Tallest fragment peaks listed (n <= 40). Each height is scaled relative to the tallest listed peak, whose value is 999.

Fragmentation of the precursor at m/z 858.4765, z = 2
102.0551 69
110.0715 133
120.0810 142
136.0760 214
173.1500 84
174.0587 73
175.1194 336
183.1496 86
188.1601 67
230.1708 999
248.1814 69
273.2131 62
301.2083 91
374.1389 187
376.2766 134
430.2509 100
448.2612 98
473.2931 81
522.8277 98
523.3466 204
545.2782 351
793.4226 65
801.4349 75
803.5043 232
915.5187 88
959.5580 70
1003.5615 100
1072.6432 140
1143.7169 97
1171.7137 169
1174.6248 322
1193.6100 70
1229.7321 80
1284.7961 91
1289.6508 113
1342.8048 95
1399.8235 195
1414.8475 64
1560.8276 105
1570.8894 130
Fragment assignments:
m/z 376.28: y1 +K[TMT6plex]
m/z 523.35: y2 +F
m/z 801.43: y4 +YD
m/z 1229.73: y6 +AK[TMT6plex]
m/z 1342.80: y7 +I
m/z 174.06: b1 +[Acetyl]-M
m/z 374.14: b3 +EA
m/z 915.52: b6 +IAK[TMT6plex]
m/z 1193.61: b8 +YD
m/z 102.06: E immonium
m/z 120.08: F immonium
m/z 136.08: Y immonium
m/z 230.17: intact tag
Candidates, best first:
1. [Acetyl]-MEAIAK[TMT6plex]YDFK[TMT6plex] 99%
Modifications: acetylation on the N-terminus, a TMT 6/10/11-plex tag on K6 and a TMT 6/10/11-plex tag on K10 | Theoretical neutral mass: 1714.9370 Da | Error: +0.9 ppm | Explained intensity: 41% | Backbone bonds with an ion: 6 of 9 | Source protein: Growth factor receptor-bound protein 2 (GRB2, P62993) | Residues: 1-10 | Order not fixed by the main ion series: E2-A3, A5-K6, Y7-D8

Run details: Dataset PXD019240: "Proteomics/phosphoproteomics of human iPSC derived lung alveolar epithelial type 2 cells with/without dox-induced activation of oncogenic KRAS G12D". Sample origin: Homo sapiens. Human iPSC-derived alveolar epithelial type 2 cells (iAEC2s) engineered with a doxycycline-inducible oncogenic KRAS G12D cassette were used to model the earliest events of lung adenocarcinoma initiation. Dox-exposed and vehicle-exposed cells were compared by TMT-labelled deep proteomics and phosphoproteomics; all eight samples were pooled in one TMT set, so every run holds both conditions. Experimental condition: strain: iPSC line with NKX2-1 GFP and SFTPC tdTomato reporters; material: iPSC-derived alveolar epithelial type 2 cells; genotype: doxycycline-inducible KRAS G12D in AAVS1; extract: whole proteome; tmt mix: doxycycline vs vehicle. Enzyme used for proteolysis: trypsin. Note that the instrument was Q Exactive HF-X. Processing: isotope clusters collapsed and converted to charge 1; other peaks left as measured.